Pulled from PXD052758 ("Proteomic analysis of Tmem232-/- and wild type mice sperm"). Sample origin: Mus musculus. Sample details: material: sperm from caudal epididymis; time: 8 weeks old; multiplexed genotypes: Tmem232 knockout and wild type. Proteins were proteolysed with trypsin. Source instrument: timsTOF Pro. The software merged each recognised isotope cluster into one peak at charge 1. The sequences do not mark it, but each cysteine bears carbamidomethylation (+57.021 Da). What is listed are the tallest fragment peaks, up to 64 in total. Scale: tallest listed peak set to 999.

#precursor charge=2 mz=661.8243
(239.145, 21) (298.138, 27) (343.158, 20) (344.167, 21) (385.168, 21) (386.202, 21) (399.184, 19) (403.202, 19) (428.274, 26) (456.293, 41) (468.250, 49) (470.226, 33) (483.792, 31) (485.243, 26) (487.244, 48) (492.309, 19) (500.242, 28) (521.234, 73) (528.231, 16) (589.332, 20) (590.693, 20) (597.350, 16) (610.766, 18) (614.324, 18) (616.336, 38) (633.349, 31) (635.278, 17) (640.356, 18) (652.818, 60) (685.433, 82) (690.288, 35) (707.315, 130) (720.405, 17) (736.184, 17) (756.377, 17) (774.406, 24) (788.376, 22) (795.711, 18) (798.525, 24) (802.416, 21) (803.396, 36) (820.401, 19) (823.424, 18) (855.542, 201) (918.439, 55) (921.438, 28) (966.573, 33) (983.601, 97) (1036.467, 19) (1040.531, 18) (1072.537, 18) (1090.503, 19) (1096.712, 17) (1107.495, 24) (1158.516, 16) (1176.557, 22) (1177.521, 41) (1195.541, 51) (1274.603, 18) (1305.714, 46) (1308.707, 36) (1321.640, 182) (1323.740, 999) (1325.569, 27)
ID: KSADTLWNMQ[Deamidated]K
Est. probability: 50%
Lower-ranked matches: KSADTLWN[Deamidated]MQK - 20%; another sequence or form - 30%
What each peak is, assuming the first: {"707.32": "y5", "521.23": "y4", "652.82": "precursor-H2O^2+", "1177.52": "y10-NH3", "616.34": "b6", "690.29": "y5-NH3", "921.44": "y7", "485.24": "b5-H2O", "1107.50": "y9", "774.41": "a7", "1176.56": "b10", "802.42": "b7", "385.17": "b4-NH3", "820.40": "y6", "1090.50": "y9-NH3", "1036.47": "y8", "1158.52": "b10-H2O"}